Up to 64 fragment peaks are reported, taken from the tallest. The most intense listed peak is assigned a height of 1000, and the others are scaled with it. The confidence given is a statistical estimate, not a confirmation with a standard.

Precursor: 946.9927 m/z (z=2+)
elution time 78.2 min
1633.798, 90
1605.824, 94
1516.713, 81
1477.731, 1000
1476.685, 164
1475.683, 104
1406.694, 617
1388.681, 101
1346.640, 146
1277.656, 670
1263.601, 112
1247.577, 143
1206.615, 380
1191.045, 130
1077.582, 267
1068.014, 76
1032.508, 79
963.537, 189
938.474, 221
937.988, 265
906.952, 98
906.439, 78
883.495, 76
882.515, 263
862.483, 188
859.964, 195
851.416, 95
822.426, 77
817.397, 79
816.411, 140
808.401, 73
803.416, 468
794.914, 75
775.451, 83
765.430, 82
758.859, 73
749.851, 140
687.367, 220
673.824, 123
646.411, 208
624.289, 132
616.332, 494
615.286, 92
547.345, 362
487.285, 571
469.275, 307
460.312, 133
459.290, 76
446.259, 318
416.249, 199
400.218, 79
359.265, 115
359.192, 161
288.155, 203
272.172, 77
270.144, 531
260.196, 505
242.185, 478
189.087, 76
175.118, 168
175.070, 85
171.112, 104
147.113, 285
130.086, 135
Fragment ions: 130.086 = y1-NH3, 147.113 = y1, 175.070 = b2, 189.087 = int. TS, 242.185 = y2-H2O, 260.196 = y2, 270.144 = b3-H2O, 288.155 = b3, 359.265 = y3, 400.218 = int. KAEA, 416.249 = b4, 459.290 = a5, 460.312 = y4, 469.275 = b5-H2O, 487.285 = b5, 547.345 = y5, 615.286 = b12-H2O^2, 616.332 = b6, 624.289 = b12^2, 646.411 = y6, 673.824 = b13^2, 687.367 = b7, 758.859 = b15-H2O^2, 775.451 = y7, 794.914 = y15-NH3^2, 803.416 = y15^2, 808.401 = b16-H2O^2, 816.411 = b8, 817.397 = b16^2, 859.964 = y16^2, 862.483 = y8, 937.988 = prec-H2O^2, 938.474 = prec-NH3^2, 963.537 = y9, 1077.582 = y10, 1206.615 = y11, 1247.577 = b12, 1277.656 = y12, 1346.640 = b13, 1388.681 = y13-H2O, 1406.694 = y13, 1477.731 = y14, 1516.713 = b15-H2O, 1605.824 = y15, 1633.798 = b16
Suggested sequence: SSLKAEAENTSEVSTVLK
Probability: 99%
Mods: none; Chemical formula: C79H137N21O32; Explained intensity: 82%; Bond coverage: 16 of 17; Taxon: Homo sapiens

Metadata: Species in the dataset: Homo sapiens and Mus musculus. enzyme=trypsin. Data acquired on Q Exactive.